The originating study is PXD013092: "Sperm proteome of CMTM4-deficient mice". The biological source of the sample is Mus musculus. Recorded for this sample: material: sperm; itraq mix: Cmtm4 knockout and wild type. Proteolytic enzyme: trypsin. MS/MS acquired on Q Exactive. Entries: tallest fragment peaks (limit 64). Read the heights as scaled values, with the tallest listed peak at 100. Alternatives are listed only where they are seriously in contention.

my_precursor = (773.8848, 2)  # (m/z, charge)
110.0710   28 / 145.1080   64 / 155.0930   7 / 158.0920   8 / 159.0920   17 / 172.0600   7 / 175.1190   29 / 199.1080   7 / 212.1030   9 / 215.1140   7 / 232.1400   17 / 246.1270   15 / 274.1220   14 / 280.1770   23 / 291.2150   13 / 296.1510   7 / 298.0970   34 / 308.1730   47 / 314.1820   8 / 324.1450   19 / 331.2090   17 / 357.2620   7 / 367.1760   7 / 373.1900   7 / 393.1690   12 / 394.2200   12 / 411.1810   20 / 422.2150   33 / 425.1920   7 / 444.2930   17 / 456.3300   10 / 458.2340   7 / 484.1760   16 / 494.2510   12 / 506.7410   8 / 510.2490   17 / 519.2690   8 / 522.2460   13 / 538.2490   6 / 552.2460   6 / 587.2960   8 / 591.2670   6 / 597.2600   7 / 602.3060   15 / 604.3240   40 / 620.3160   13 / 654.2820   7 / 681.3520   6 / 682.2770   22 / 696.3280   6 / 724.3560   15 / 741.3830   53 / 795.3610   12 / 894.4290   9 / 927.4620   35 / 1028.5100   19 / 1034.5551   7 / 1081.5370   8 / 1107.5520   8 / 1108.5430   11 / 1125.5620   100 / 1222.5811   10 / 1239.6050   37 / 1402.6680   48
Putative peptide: (+144.10)-YNPTWHC(+57.02)IVGR (very high)
Modified residues: an iTRAQ 4-plex tag on the N-terminus and carbamidomethylation on C7
Monoisotopic mass: 1545.7633 Da
Mass error: -5.3 ppm
Intensity explained: 83%
Neutral mass: 1545.755 Da
Order taken from the database: none
Identified fragments: 110.0710 -> imm H, 145.1080 -> cleaved tag, 158.0920 -> y1-NH3, 159.0920 -> imm W, 175.1190 -> y1, 199.1080 -> int. PT, 212.1030 -> int. NP, 215.1140 -> y2-NH3, 232.1400 -> y2, 246.1270 -> int. C(+57.02)I-CO, 274.1220 -> int. C(+57.02)I, 280.1770 -> a1, 296.1510 -> int. WH-CO, 298.0970 -> int. HC(+57.02), 308.1730 -> b1, 314.1820 -> y3-NH3, 324.1450 -> int. WH, 331.2090 -> y3, 373.1900 -> int. C(+57.02)IV, 394.2200 -> a2, 411.1810 -> int. HC(+57.02)I, 422.2150 -> b2, 425.1920 -> int. TWH, 444.2930 -> y4, 484.1760 -> int. WHC(+57.02), 510.2490 -> int. HC(+57.02)IV, 519.2690 -> b3, 522.2460 -> int. PTWH, 552.2460 -> b7(2+), 587.2960 -> y5-NH3, 597.2600 -> int. WHC(+57.02)I, 602.3060 -> b4-H2O, 604.3240 -> y5, 620.3160 -> b4, 682.2770 -> int. PTWHC(+57.02), 724.3560 -> y6-NH3, 741.3830 -> y6, 795.3610 -> int. PTWHC(+57.02)I, 927.4620 -> y7, 1028.5100 -> y8, 1107.5520 -> y9-H2O, 1108.5430 -> y9-NH3, 1125.5620 -> y9, 1222.5811 -> y10-NH3, 1239.6050 -> y10